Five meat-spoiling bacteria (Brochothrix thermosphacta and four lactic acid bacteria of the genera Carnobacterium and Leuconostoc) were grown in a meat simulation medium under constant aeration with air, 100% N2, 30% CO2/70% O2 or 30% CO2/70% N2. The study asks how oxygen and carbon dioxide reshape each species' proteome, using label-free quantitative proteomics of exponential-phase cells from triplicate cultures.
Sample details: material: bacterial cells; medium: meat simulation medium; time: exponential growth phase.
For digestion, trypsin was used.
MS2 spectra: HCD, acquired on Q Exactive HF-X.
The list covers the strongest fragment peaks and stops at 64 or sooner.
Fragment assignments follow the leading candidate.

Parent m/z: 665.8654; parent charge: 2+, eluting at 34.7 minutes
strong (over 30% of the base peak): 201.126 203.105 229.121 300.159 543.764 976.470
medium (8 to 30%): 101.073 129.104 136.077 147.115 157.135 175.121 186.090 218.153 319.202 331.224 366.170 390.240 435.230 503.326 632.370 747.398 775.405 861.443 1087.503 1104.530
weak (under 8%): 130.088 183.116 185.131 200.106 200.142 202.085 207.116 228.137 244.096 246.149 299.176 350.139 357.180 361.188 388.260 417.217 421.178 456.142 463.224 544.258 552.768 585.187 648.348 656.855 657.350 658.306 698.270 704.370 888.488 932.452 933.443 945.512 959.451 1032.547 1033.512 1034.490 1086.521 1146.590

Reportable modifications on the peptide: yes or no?
No, there is none to report.

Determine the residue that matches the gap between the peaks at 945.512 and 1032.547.
The residue mass of serine (S) is 87.032, which matches the gap of 87.035.

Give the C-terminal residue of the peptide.
Lysine (K).

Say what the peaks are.
m/z 147.115: y1
m/z 218.153: y2
m/z 775.405: y7
m/z 888.488: y8
m/z 945.512: y9
m/z 1032.547: y10
m/z 1146.590: y11
m/z 185.131: b2
m/z 299.176: b3
m/z 129.104: y1-H2O
m/z 130.088: y1-NH3
m/z 200.142: y2-H2O
m/z 201.126: y2-NH3
m/z 157.135: a2
m/z 656.855: p-H2O 2+
m/z 657.350: p-NH3 2+
m/z 101.073: imm Q

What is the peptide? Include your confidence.
ALNSGISDQVQAK
Chance of being right: 0.90
Alternatives: none
Probably co-isolated: DIQDNDELATAK/2 at m/z 666.83, with b2 229.121, y3 319.202, b3 357.180, y4 390.240, y5 503.326, y6 632.370, y7 747.398, y8 861.443, y9 976.470, y10 1104.530